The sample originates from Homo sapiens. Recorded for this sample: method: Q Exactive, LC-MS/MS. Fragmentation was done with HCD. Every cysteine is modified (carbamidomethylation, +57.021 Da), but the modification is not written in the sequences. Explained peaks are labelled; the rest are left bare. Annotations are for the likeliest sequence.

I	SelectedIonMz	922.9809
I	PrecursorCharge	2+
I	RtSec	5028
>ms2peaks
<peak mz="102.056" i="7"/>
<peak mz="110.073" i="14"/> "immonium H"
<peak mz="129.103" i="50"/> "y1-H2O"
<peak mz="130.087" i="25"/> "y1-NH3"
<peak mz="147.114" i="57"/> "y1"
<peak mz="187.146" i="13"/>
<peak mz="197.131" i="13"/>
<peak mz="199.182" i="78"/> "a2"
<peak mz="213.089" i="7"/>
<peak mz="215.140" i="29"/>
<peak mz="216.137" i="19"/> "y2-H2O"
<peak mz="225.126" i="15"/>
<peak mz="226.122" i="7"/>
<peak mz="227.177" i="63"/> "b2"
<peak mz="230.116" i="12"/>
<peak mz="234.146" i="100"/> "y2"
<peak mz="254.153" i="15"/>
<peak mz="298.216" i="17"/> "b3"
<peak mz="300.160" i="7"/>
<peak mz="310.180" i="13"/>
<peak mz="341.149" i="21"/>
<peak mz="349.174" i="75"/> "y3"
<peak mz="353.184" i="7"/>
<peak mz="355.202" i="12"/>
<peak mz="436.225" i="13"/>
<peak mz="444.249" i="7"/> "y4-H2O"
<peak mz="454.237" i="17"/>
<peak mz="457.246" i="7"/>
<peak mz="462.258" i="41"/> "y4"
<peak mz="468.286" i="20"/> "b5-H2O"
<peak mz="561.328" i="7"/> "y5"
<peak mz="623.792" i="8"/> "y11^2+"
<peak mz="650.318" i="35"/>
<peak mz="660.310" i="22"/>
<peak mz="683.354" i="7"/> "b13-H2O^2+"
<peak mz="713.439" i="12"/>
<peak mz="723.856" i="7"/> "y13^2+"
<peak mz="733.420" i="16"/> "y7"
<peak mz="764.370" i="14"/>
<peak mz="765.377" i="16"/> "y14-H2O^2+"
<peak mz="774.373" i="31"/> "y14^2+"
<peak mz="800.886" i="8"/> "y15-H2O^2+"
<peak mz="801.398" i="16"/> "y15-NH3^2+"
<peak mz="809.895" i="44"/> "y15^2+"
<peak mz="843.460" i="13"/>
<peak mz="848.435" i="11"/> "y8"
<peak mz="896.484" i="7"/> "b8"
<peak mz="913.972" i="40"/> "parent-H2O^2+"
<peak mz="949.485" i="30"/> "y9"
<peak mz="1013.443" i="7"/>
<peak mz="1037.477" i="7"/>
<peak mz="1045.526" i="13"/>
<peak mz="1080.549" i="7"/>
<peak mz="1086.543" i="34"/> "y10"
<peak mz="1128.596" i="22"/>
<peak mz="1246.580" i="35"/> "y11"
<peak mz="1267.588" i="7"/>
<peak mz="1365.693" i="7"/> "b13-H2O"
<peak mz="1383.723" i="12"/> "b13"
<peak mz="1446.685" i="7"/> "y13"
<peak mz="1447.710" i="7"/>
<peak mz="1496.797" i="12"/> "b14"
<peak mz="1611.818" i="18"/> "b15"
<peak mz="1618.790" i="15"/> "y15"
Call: IIATSLCHTDATVIDSK
Est. probability: 99%
Modifications: only the fixed ones; Elemental formula: C78H133N21O28S; Theoretical neutral mass: 1843.9350 Da; Mass error: +6.7 ppm; Share of listed intensity explained: 71%; Backbone bonds with an ion: 13 of 16; From protein: All-trans-retinol dehydrogenase [NAD(+)] ADH4 (ADH4, P08319); Observed mass: 1843.947 Da; Residues the ladder does not order: S5-L6, A11-T12